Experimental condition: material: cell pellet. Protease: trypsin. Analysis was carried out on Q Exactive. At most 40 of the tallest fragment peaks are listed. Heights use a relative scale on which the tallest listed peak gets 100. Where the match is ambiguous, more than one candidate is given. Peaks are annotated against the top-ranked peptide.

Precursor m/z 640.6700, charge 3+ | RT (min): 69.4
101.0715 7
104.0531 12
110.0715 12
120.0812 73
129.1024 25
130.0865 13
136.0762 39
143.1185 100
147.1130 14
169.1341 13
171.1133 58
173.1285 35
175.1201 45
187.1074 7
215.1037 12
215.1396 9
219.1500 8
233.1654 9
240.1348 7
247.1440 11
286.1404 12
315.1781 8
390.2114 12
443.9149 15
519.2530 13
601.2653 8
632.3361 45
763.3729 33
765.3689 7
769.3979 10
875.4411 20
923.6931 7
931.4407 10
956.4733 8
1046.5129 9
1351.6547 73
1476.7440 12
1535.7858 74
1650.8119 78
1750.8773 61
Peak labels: imm. M 104.0531, a2 143.1185, b2 171.1133, y1 175.1201, internal-VD-28 187.1074, internal-VD 215.1037, internal-VDA 286.1404, y3 390.2114, y4 519.2530, y5 632.3361, y6 763.3729, y16^2 875.4411, b10 931.4407, y12 1351.6547, y14 1535.7858, y15 1650.8119
Candidate sequences:
#1 AVVDALPEGGILMLENTR with a sodium ion in place of a proton (+21.982 Da) (unlocalised) [90%]
Protein: Phosphoglycerate kinase (pgk, A0AA87NM70) | Precursor neutral mass: 1918.988 Da